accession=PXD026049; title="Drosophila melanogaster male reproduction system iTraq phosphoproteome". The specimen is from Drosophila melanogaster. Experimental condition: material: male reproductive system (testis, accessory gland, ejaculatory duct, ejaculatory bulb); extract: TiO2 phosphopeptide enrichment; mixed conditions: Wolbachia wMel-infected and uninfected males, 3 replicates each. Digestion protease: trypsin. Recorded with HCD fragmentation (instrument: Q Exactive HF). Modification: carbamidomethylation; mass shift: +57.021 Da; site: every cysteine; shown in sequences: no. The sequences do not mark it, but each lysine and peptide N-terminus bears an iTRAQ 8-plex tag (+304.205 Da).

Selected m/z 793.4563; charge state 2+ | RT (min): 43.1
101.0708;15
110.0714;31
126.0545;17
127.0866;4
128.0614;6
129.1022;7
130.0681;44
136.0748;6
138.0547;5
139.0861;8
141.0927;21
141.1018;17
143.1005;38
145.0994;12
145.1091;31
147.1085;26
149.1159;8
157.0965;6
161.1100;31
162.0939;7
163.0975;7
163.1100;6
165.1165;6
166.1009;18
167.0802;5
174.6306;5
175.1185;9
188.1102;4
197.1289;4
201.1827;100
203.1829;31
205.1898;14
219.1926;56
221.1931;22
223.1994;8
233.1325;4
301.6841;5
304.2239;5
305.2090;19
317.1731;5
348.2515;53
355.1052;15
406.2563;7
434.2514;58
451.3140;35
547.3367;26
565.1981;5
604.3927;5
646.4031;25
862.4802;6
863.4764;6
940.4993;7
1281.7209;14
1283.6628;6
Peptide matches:
* ELVTDCLK: 95%
PTMs: only the fixed ones
Chemical formula: C55[13C]14H120N16[15N]2O21S
Calculated mass: 1584.9007 Da
Error: -1.6 ppm
Bonds covered: 5 of 7
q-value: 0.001
Protein: IP01903p (Obp56g, Q4V3H1)
Position in protein: 29-36
Species: Drosophila melanogaster
Stretches of unproven order: T4-D5, C6-L7
Peak identities:
101.0708;15 [none]
110.0714;31 [none]
126.0545;17 [none]
127.0866;4 [none]
128.0614;6 [none]
129.1022;7 [none]
130.0681;44 [none]
136.0748;6 [none]
138.0547;5 [none]
139.0861;8 [none]
141.0927;21 [none]
141.1018;17 [none]
143.1005;38 [none]
145.0994;12 [none]
145.1091;31 [none]
147.1085;26 [none]
149.1159;8 [none]
157.0965;6 [none]
161.1100;31 [none]
162.0939;7 [none]
163.0975;7 [none]
163.1100;6 [none]
165.1165;6 [none]
166.1009;18 [none]
167.0802;5 [none]
174.6306;5 [none]
175.1185;9 [none]
188.1102;4 [none]
197.1289;4 [none]
201.1827;100 [none]
203.1829;31 [none]
205.1898;14 [none]
219.1926;56 [none]
221.1931;22 [none]
223.1994;8 [none]
233.1325;4 [none]
301.6841;5 [none]
304.2239;5 [none]
305.2090;19 [cleaved tag]
317.1731;5 [none]
348.2515;53 [none]
355.1052;15 [none]
406.2563;7 [a1]
434.2514;58 [b1]
451.3140;35 [y1]
547.3367;26 [b2]
565.1981;5 [none]
604.3927;5 [none]
646.4031;25 [b3]
862.4802;6 [b5]
863.4764;6 [b5 iso1]
940.4993;7 [y5]
1281.7209;14 [none]
1283.6628;6 [none]